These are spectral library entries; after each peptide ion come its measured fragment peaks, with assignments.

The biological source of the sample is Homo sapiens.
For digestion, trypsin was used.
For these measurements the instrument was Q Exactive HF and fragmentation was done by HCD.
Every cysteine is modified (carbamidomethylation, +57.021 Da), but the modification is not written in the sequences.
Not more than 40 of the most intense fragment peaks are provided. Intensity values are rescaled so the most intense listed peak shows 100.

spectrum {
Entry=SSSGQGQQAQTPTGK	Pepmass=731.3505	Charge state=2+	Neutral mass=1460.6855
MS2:
1. 129.07 , 7
2. 130.09 , 6 "y1-NH3"
3. 145.05 , 7
4. 145.06 , 10 "int. SG"
5. 147.08 , 14 "a2"
6. 147.11 , 7 "y1"
7. 152.06 , 7
8. 157.06 , 8 "b2-H2O"
9. 162.09 , 8
10. 169.06 , 7
11. 175.07 , 9 "b2"
12. 175.12 , 8
13. 186.09 , 16 "int. GQ"
14. 204.13 , 31 "y2"
15. 226.08 , 7
16. 228.20 , 10
17. 239.11 , 17
18. 244.09 , 13 "b3-H2O"
19. 268.09 , 7
20. 273.12 , 14 "int. SGQ"
21. 283.10 , 7
22. 301.11 , 7 "b4-H2O"
23. 305.18 , 11 "y3"
24. 318.14 , 6
25. 328.16 , 7 "int. QQA"
26. 336.15 , 9
27. 384.22 , 12 "y4-H2O"
28. 402.23 , 100 "y4"
29. 447.18 , 11 "b5"
30. 503.28 , 37 "y5"
31. 631.34 , 14 "y6"
32. 633.28 , 15
33. 702.38 , 38 "y7"
34. 712.36 , 12
35. 713.35 , 15
36. 813.41 , 14 "y8-NH3"
37. 830.43 , 19 "y8"
38. 958.49 , 9 "y9"
39. 998.50 , 12 "y10-NH3"
40. 1015.52 , 54 "y10"
}
Confidence in the match: 99%